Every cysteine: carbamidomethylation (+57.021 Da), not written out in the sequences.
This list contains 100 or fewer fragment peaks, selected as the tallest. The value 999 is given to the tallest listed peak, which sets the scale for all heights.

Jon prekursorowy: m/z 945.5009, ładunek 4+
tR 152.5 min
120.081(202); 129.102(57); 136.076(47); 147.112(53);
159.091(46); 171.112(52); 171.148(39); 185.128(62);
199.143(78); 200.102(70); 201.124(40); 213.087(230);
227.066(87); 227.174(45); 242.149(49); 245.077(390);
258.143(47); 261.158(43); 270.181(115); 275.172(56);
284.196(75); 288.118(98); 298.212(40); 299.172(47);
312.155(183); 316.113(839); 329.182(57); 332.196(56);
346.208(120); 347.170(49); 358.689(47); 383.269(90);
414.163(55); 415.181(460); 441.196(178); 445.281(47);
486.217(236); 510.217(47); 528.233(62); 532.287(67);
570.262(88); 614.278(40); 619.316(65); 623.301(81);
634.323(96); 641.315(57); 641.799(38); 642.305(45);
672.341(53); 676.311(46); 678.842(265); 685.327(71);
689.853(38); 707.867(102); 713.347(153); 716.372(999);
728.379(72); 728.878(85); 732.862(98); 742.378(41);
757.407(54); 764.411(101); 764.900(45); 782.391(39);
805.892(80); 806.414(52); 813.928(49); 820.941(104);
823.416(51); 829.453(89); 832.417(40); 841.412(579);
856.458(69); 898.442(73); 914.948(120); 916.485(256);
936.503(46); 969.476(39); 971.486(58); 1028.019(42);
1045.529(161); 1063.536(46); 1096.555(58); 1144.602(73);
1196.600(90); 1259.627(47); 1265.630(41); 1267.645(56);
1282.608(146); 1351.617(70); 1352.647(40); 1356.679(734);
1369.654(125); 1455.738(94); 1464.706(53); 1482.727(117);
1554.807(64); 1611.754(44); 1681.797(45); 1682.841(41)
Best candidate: (+27.99)-SEAVAQVFVHGESLQAFLIAVVVPDVESLPSWAQK
Certainty: 0.50
Other possibilities: S(+27.99)EAVAQVFVHGESLQAFLIAVVVPDVESLPSWAQK 0.35
Same sequence; the site is what is uncertain.
Protein: Long-chain-fatty-acid--CoA ligase 1 (Acsl1, P41216); Organism: Mus musculus; Neutral mass: 3777.974 Da
Peak annotations under the best match: 120.081 = imm. F; 129.102 = y1-H2O; 147.112 = y1; 159.091 = imm. W; 171.112 = internal-AV; 171.148 = internal-VV-CO; 185.128 = internal-IA; 199.143 = internal-VV; 200.102 = internal-AQ; 201.124 = internal-SL; 213.087 = internal-PD; 227.066 = b2-H2O; 227.174 = internal-LI; 242.149 = internal-LQ; 245.077 = b2; 258.143 = y2-NH3; 261.158 = internal-FL; 270.181 = internal-AVV; 275.172 = y2; 284.196 = internal-IAV; 288.118 = a3; 298.212 = internal-LIA; 299.172 = internal-VAQ; 312.155 = internal-VPD; 316.113 = b3; 329.182 = y3-NH3; 332.196 = internal-AFL; 346.208 = y3; 347.170 = internal-QAF; 358.689 = y6++; 415.181 = b4; 441.196 = internal-PDVE; 445.281 = internal-AFLI; 486.217 = b5; 528.233 = internal-PDVES; 532.287 = y4; 570.262 = internal-PSWAQ; 614.278 = b6; 619.316 = y5; 641.315 = internal-PDVESL; 641.799 = b12++; 642.305 = b12++ 13C; 676.311 = b13-H2O++; 678.842 = y12++; 685.327 = b13++; 713.347 = b7; 716.372 = y6; 728.379 = y13++; 728.878 = y13++ 13C; 732.862 = b14-H2O++; 805.892 = b15++; 829.453 = y7; 832.417 = b16-H2O++; 841.412 = b16++; 914.948 = b17++; 916.485 = y8; 971.486 = b18++; 1028.019 = b19++; 1045.529 = y9; 1063.536 = b20++; 1096.555 = b10; 1144.602 = y10; 1259.627 = y11; 1282.608 = b12; 1351.617 = b13-H2O; 1356.679 = y12; 1369.654 = b13; 1455.738 = y13; 1464.706 = b14-H2O; 1482.727 = b14; 1554.807 = y14; 1681.797 = b16

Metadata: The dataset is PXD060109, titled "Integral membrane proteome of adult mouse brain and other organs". Sample species: Mus musculus. Recorded for this sample: genotype: wild type; material: heart; extract: integral membrane fraction (carbonate-extracted); time: adult. Peptides were produced with trypsin as the protease.